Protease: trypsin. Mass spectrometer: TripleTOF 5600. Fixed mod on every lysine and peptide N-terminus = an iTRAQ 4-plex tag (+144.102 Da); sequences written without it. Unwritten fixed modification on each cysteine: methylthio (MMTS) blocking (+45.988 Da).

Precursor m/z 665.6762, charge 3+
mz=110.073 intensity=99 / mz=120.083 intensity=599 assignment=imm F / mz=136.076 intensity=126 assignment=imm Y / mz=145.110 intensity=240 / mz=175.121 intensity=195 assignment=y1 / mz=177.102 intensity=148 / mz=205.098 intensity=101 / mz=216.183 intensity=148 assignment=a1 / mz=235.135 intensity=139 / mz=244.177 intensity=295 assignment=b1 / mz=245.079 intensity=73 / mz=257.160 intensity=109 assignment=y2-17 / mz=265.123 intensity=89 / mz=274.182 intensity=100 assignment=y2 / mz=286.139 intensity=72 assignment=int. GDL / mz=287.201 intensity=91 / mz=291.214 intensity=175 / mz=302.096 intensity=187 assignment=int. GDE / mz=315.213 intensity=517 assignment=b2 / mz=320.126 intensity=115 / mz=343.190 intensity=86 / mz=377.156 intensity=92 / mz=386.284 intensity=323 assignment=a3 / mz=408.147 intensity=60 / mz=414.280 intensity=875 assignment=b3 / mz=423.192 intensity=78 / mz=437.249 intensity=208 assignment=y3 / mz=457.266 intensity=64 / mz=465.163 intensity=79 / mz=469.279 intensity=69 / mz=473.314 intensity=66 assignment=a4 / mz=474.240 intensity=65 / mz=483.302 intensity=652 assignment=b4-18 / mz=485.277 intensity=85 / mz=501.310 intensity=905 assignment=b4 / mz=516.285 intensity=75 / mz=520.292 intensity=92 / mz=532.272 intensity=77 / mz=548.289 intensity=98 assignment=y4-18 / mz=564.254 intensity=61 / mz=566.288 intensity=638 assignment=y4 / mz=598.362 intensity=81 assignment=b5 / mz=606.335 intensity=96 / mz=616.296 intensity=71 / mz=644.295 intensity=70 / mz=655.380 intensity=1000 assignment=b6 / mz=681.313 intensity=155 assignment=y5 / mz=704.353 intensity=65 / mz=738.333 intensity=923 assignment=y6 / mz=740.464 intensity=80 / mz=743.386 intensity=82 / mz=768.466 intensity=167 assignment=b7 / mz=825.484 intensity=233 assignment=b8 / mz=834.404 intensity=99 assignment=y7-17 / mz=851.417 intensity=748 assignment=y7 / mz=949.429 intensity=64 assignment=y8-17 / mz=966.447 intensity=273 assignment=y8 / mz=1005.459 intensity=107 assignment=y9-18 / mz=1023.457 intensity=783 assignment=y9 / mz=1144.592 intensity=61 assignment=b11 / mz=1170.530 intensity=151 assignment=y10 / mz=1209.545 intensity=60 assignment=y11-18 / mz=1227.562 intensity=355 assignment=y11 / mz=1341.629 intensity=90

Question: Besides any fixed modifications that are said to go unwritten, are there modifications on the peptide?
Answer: Nope.

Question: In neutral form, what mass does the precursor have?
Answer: 1994.007 Da, obtained as 3 × (m/z − 1.00728).

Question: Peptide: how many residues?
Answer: The peptide is 18 residues long.

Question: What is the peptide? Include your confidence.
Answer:
  VAVSPGIGFGDLGDEYVR 99%

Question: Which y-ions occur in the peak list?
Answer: y1, y2, y3, y4, y5, y6, y7, y8, y9, y10 and y11.

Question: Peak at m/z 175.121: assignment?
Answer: The identity of the m/z 175.121 peak is y1: the last residue (R), charge 1+.